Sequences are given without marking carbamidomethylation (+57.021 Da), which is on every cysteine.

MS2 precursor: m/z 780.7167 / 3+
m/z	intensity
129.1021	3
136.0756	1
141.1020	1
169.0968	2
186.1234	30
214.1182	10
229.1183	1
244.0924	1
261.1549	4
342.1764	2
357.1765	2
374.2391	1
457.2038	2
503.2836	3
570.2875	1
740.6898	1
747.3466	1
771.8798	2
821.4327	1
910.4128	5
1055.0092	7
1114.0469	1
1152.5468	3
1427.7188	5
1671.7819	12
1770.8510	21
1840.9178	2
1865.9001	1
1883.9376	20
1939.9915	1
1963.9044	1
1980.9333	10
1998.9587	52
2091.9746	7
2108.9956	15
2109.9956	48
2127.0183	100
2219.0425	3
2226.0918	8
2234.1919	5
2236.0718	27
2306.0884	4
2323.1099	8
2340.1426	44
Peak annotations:
2127.0183  y17
1998.9587  y16
2109.9956  y17-NH3
2340.1426  precursor
186.1234  a2
1770.8510  y14
1883.9376  y15
2108.9956  y17-H2O
1671.7819  y13
214.1182  b2
2226.0918  y18
1055.0092  y17-H2O++
910.4128  y7
1427.7188  y11
261.1549  y2
129.1021  y1-H2O
1152.5468  y9
503.2836  y4
771.8798  y12++
342.1764  b3
357.1765  internal QDL
457.2038  b4
136.0756  Y immonium
374.2391  y3
747.3466  y6
244.0924  internal QD
570.2875  b5
229.1183  internal DL
Suggested sequence: NVQDLVEDFKNKYEDEINK - confident, 99%
Formula: C102H158N26O37
Monoisotopic mass: 2339.1281 Da
Share of listed intensity explained: 84%
Backbone bonds with an ion: 14 of 18
Measured neutral mass: 2339.128 Da
Stretches of unproven order: F9-K10, N11-K12, E14-D15, N18-K19

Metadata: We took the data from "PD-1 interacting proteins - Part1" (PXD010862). Sample origin: Mus musculus. The sample: material: CD4+ effector T cells; extract: Strep-Tactin affinity purification of PD-1 complexes. Digestion was done with trypsin. Instrument: Orbitrap Fusion Lumos. Fragment peaks have been charge-reduced to 1+ wherever their charge could be determined.